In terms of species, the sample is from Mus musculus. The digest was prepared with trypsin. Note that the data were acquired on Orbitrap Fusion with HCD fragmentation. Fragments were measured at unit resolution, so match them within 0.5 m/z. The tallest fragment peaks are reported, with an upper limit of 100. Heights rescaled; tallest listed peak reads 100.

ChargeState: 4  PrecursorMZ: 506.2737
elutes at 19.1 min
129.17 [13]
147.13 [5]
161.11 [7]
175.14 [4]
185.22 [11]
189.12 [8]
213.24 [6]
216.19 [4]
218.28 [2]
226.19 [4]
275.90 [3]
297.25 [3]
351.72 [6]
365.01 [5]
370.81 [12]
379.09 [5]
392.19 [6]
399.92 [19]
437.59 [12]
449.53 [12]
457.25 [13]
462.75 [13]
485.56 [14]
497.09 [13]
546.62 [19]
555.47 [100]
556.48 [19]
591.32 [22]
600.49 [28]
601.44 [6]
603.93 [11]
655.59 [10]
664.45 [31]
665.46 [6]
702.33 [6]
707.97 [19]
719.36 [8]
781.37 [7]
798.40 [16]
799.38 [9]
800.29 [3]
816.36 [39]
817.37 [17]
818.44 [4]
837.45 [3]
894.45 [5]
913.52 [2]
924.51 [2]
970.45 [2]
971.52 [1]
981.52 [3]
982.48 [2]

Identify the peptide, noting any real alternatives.
KSPSRLSPAQGPPQAQSSAK (99%)

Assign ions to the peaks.
- 147.13: y1
- 218.28: y2
- 392.19: y4
- 591.32: y6
- 719.36: y7
- 816.36: y8
- 913.52: y9
- 457.25: y9++
- 970.45: y10
- 485.56: y10++
- 216.19: b2
- 924.51: b9
- 462.75: b9++
- 555.47: b11++
- 370.81: b11+++
- 603.93: b12++
- 129.17: y1-H2O
- 702.33: y7-NH3
- 798.40: y8-H2O
- 817.37: y8 isotope
- 971.52: y10 isotope

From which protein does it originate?
WD repeat-containing protein 91 (Wdr91, Q7TMQ7), residues 272 to 291.